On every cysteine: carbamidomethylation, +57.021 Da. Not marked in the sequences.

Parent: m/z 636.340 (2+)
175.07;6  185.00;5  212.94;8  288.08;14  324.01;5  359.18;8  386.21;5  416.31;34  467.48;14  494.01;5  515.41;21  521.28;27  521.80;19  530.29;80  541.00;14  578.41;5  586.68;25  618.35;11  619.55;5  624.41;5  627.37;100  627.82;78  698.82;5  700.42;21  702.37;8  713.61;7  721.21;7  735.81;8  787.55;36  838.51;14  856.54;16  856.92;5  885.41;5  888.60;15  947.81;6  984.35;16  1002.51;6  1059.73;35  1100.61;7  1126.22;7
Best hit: VIGGGTSGQVGAIR
Assignment confidence: 0.99
PTMs: none | Molecular formula: C53H94N18O18 | Explained intensity: 67% | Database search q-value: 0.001 | Organism: Desulfonema magnum | Observed mass: 1270.665 Da | Order not fixed by the main ion series: G8-Q9
Labelled peaks:
175.07,y_1
212.94,b_2
288.08,y_2
359.18,y_3
416.31,y_4
467.48,b_6-H2O
515.41,y_5
521.28,y_12-H2O++
530.29,y_12++
586.68,y_13++
627.37,precursor-H2O++
700.42,y_7
787.55,y_8
838.51,b_10-H2O
856.54,b_10
888.60,y_9
1002.51,y_11
1059.73,y_12

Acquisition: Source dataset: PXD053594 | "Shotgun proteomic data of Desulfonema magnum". The biological material was derived from Desulfonema magnum str. Montpellier. Recorded for this sample: material: cells; medium: succinate; extract: whole-cell lysate, in-solution tryptic digest (shotgun). The sample was digested using trypsin. Which instrument? Bruker Daltonics amaZon series. MS2 resolution: low (0.5 m/z tolerance).